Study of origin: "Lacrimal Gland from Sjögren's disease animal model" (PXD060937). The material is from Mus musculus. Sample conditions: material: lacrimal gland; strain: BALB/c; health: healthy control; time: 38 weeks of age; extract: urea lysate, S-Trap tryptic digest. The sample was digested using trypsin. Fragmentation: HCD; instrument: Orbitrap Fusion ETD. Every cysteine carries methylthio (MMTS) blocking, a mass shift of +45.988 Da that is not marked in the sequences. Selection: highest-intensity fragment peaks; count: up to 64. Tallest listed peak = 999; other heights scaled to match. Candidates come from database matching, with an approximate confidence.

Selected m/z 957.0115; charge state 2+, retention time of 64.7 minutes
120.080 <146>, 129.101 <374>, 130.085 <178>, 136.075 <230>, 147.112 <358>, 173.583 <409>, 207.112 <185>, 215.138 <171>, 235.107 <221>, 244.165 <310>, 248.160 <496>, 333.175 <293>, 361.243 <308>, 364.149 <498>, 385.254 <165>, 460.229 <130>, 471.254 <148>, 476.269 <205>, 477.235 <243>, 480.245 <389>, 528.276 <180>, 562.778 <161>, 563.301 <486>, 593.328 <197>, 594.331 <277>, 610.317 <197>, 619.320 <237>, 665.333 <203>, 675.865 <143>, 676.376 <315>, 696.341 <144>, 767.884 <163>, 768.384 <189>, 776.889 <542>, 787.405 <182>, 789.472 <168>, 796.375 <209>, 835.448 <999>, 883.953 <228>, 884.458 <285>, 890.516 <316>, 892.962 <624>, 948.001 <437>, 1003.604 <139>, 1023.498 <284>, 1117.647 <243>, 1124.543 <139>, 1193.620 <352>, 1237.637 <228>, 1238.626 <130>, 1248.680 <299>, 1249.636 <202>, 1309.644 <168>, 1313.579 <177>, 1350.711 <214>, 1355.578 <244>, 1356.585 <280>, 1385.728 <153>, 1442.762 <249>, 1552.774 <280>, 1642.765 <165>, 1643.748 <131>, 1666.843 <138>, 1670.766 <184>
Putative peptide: KN[+0.9840]GGLGHMNITLLSDITK - firm
Formula: C82H141N23O27S | Precursor mass error: -0.2 ppm | Cleavages seen: 15 of 17 | Source protein: Thioredoxin-dependent peroxide reductase, mitochondrial (Prdx3, P20108) | Species: Mus musculus | Residues the ladder does not order: G3-L5
Identified fragments: 129.101 y1-18, 130.085 y1-17, 147.112 y1, 215.138 internal IT, 248.160 y2, 361.243 y3, 471.254 b5, 476.269 y4, 528.276 b6, 562.778 b11^2+, 563.301 y5, 610.317 b12-18^2+, 619.320 b12^2+, 665.333 b7, 675.865 b13^2+, 767.884 b15-18^2+, 768.384 b15-17^2+, 776.889 b15^2+, 789.472 y7, 796.375 b8, 835.448 y16^2+, 883.953 b17^2+, 884.458 b17^2+ iso1, 890.516 y8, 892.962 y17^2+, 948.001 precursor-18^2+, 1003.604 y9, 1023.498 b10, 1117.647 y10, 1124.543 b11, 1237.637 b12, 1248.680 y11, 1350.711 b13, 1385.728 y12, 1442.762 y13, 1552.774 b15